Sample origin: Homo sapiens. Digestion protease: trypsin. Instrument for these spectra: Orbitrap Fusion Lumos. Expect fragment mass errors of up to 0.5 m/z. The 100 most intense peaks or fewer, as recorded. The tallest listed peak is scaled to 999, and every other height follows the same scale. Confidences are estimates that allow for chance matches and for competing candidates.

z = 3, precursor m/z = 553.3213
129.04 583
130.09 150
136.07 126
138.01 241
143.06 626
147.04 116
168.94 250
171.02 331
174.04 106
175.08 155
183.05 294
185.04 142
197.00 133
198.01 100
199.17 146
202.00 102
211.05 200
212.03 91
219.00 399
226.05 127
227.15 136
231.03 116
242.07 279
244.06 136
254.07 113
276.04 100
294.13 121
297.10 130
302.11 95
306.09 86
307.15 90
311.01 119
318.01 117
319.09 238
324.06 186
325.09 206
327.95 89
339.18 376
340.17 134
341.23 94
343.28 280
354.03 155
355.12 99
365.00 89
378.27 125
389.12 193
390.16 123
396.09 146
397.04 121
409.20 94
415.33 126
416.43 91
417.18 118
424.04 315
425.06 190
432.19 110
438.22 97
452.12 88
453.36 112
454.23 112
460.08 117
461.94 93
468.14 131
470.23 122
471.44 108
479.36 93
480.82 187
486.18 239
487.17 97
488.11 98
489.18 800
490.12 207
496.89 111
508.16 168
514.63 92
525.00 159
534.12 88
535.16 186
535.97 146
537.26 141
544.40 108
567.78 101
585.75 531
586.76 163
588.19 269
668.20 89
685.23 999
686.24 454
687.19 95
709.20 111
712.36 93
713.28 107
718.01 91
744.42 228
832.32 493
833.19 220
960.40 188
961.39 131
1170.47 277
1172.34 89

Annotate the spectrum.
* 175.08 = y1
* 319.09 = y3
* 432.19 = y4
* 489.18 = y5
* 588.19 = y6
* 685.23 = y7
* 832.32 = y8
* 960.40 = y9
* 480.82 = y9++
* 537.26 = y10++
* 1170.47 = y11
* 424.04 = y12+++
* 744.42 = y14++
* 171.02 = b2
* 242.07 = b3
* 389.12 = b4
* 488.11 = b5
* 143.06 = a2
* 585.75 = y11++ or b11++
* 490.12 = y5 isotope
* 686.24 = y7 isotope
* 833.19 = y8 isotope
* 961.39 = y9 isotope

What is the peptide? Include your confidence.
GLAM[+15.9949]VPLKFPVGLGSR - 0.99